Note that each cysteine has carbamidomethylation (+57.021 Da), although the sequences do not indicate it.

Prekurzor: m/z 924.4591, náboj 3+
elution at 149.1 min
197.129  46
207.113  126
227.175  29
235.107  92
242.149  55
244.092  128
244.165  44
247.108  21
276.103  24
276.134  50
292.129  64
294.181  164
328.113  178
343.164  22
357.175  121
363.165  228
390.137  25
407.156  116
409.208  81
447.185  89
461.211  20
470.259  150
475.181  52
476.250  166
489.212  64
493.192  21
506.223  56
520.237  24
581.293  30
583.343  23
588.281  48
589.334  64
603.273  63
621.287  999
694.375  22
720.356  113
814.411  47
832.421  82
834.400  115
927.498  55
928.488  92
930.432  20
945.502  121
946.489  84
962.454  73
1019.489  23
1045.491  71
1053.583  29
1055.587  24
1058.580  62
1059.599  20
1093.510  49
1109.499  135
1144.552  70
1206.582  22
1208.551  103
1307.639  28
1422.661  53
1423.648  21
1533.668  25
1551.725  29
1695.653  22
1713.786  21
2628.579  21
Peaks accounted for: VP internal 197.129 | a2 207.113 | LL internal 227.175 | b2 235.107 | QL internal 242.149 | DQ internal 244.092 | M(ox)Q internal 276.103 | FQ internal 276.134 | YQ internal 292.129 | y2 294.181 | PDD internal 328.113 | LDQ internal 357.175 | b3 363.165 | YQD internal 407.156 | y3 409.208 | QLLD internal 470.259 | PDDF internal 475.181 | b4 476.250 | VM(ox)QN internal 489.212 | y4-H2O 506.223 | IYQD internal 520.237 | b5 589.334 | y5-H2O 603.273 | y5 621.287 | y6 720.356 | b7-H2O 814.411 | b7 832.421 | y7 834.400 | b8-H2O 927.498 | b8-NH3 928.488 | b8 945.502 | y8 962.454 | y9-CH4SO 1045.491 | b9 1058.580 | y9 1109.499 | y10 1208.551 | y11 1307.639 | y12 1422.661 | y14 1713.786
Peptide: SFQLLDQIIYQDVVM(ox)QNVPDDFK (confidence 99%)
Modifications: oxidation on M15; Chemical formula: C125H191N29O40S; Error: +1.1 ppm; Intensity explained: 84%; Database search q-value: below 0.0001; Organism: Mytilus edulis; Observed mass: 2770.355 Da; Residues whose order the peaks leave open: S1-F2, D6-Q7, Y10-Q11, P19-D20, F22-K23

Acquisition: Sampled organism(s): Mytilus edulis. The sample: material: digestive gland mitochondria; extract: phosphoprotein enrichment; treatment: normoxic control. Cleaved with trypsin. Data were collected on Q Exactive.